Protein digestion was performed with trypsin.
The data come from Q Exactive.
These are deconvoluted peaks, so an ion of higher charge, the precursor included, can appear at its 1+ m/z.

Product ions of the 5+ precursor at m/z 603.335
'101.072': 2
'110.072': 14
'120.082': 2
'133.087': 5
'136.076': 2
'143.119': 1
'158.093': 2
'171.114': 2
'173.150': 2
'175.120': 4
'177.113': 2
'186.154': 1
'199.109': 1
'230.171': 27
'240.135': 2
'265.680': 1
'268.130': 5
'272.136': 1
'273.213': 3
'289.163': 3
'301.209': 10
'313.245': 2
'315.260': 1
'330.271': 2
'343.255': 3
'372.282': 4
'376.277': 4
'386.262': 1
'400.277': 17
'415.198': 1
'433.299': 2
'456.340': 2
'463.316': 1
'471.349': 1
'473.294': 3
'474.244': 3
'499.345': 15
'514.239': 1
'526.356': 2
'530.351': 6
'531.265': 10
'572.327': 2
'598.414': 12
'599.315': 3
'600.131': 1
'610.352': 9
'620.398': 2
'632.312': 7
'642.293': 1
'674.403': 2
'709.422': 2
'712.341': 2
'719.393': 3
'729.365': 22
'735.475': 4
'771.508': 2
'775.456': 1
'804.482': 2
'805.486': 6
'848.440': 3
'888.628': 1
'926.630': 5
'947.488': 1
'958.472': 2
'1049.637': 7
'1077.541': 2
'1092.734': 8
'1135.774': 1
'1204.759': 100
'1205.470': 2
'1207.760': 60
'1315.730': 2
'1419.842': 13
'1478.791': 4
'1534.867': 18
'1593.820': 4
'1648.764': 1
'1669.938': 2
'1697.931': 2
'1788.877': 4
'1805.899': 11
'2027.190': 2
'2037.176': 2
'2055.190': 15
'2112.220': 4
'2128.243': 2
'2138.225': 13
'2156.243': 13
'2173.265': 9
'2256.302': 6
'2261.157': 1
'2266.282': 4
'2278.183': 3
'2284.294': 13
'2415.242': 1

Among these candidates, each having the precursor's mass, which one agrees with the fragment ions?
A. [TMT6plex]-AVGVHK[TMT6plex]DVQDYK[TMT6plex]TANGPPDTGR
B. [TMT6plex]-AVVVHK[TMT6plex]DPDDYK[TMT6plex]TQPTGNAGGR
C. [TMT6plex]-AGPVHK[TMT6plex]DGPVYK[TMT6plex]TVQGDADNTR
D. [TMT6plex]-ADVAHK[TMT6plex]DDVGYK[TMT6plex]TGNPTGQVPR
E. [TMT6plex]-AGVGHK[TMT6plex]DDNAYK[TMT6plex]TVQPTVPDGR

B fits best.

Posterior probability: 99%
Assigned peaks: b7+ = 1207.760 | intact tag = 230.171 | y8+ = 729.365 | b10+ = 1534.867 | b2+ = 400.277 | b12+ = 2055.190 | b3+ = 499.345 | imm(H) = 110.072 | b14+ = 2284.294 | b13-H2O+ = 2138.225 | b9+ = 1419.842 | b13+ = 2156.243 | b4+ = 598.414 | y15+ = 1805.899 | y6+ = 531.265 | b1+ = 301.209 | int HK[TMT6plex]D = 610.352 | b6+ = 1092.734 | y7+ = 632.312 | a14+ = 2256.302 | b14-H2O+ = 2266.282 | b5+ = 735.475 | y12+ = 1478.791 | y1+ = 175.120 | y13+ = 1593.820 | a2+ = 372.282 | y15-NH3+ = 1788.877 | y3+ = 289.163 | a1+ = 273.213 | int K[TMT6plex]D = 473.294 | y17+ = 2278.183 | int PDDYK[TMT6plex] = 848.440 | y5+ = 474.244 | a11+ = 1669.938 | a12+ = 2027.190 | imm(Y) = 136.076 | y1-NH3+ = 158.093 | y11+ = 1315.730 | imm(Q) = 101.072 | int VHK[TMT6plex]D = 709.422 | int PT-CO = 171.114 | b11+ = 1697.931 | b12-H2O+ = 2037.176 | y10+ = 958.472 | y8-NH3+ = 712.341 | a13+ = 2128.243 | int PT = 199.109 | a3+ = 471.349 | y18+ = 2415.242 | y6-NH3+ = 514.239 | y17-NH3+ = 2261.157 | y3-NH3+ = 272.136